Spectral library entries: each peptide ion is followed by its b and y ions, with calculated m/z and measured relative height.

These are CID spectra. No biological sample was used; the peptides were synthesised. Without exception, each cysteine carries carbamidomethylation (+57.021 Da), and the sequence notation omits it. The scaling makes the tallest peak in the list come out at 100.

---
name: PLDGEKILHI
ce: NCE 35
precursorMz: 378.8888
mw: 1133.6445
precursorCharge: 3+
mz_values: [132.1019,211.1441,248.1681,269.1608,312.2156,320.6687,326.1711,382.2449,383.1925,405.2476,433.7527,462.7611,495.3289,502.2822,512.2351,519.3031,623.4239,640.3301]
intensity_values: [9,11,9,14,11,4,37,3,3,29,7,32,15,100,12,40,3,7]
ann: ["y1+","b2+","y4++","y2+","y5++","b6++","b3+","y3+","b4+","y7++","b8++","y8++","y4+","b9++","b5+","y9++","y5+","b6+"]

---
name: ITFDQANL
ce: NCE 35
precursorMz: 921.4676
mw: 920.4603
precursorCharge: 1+
mz_values: [445.2405,477.2344,560.2675,605.2930,676.3301,707.3359,790.3730,808.3835]
intensity_values: [13,11,18,37,94,42,100,14]
ann: ["y4+","b4+","y5+","b5+","b6+","y6+","b7+","y7+"]

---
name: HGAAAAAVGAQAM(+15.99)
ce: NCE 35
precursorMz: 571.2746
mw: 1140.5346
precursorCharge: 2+
mz_values: [166.0532,237.0903,365.1489,389.2037,436.1860,453.2330,479.2361,488.7516,493.2075,550.2732,592.2759,649.3416,663.3130,706.3631,734.3502,777.4002,805.3873,876.4244,905.4588,976.4959]
intensity_values: [3,12,10,2,5,2,9,22,100,29,16,71,5,5,3,17,1,2,30,25]
ann: ["y1+","y2+","y3+","b10++","y4+","b11++","b6+","b12++","y5+","b7+","y6+","b8+","y7+","b9+","y8+","b10+","y9+","y10+","b11+","b12+"]

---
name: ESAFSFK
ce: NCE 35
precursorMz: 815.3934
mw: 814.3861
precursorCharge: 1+
mz_values: [288.1190,294.1812,381.2133,435.1874,522.2195,528.2817,599.3188,669.2878,686.3508]
intensity_values: [12,50,100,12,27,69,71,32,67]
ann: ["b3+","y2+","y3+","b4+","b5+","y4+","y5+","b6+","y6+"]